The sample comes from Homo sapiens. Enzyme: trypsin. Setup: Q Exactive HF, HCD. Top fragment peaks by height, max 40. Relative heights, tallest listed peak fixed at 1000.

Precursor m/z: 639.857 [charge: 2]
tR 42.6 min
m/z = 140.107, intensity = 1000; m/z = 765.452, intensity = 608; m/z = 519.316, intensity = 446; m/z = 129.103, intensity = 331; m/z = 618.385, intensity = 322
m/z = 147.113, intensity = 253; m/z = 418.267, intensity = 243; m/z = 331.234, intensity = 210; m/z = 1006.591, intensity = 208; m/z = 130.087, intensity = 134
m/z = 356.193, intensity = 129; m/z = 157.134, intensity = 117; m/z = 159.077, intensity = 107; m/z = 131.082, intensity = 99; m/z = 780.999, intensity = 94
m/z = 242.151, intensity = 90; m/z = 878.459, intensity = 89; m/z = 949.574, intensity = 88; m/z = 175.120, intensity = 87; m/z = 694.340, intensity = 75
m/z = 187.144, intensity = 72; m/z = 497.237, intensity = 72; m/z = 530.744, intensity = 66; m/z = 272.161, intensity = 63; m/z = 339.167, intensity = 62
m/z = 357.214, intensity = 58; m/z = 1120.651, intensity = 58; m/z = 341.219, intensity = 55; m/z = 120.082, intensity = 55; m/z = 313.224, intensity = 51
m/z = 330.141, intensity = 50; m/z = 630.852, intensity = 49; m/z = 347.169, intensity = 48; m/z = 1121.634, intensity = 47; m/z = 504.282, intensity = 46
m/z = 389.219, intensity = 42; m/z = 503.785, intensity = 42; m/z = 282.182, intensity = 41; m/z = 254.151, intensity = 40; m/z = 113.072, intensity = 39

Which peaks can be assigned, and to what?
  147.113 y1
  331.234 y2
  418.267 y3
  519.316 y4
  618.385 y5
  765.452 y6
  949.574 y7
  1006.591 y8
  159.077 b2
  330.141 b4
  129.103 y1-H2O
  130.087 y1-NH3
  313.224 y2-H2O
  497.237 b5-NH3
  131.082 a2
  630.852 p-H2O++
  242.151 int GK[+56.0262]
  254.151 int SK[+56.0262]-H2O
  272.161 int SK[+56.0262]
  356.193 int NGK[+56.0262]
  389.219 int GK[+56.0262]F
  120.082 Imm-F

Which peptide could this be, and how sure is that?
ASNGK[+56.0262]FVTSK[+56.0262]K, 90%

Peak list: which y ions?
y1, y2, y3, y4, y5, y6, y7 and y8.

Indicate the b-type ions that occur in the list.
b2 and b4.

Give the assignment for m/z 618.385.
m/z 618.385 corresponds to y5, i.e. the last 5 residues (VTSKK), charge 1+.

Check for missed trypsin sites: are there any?
None were missed.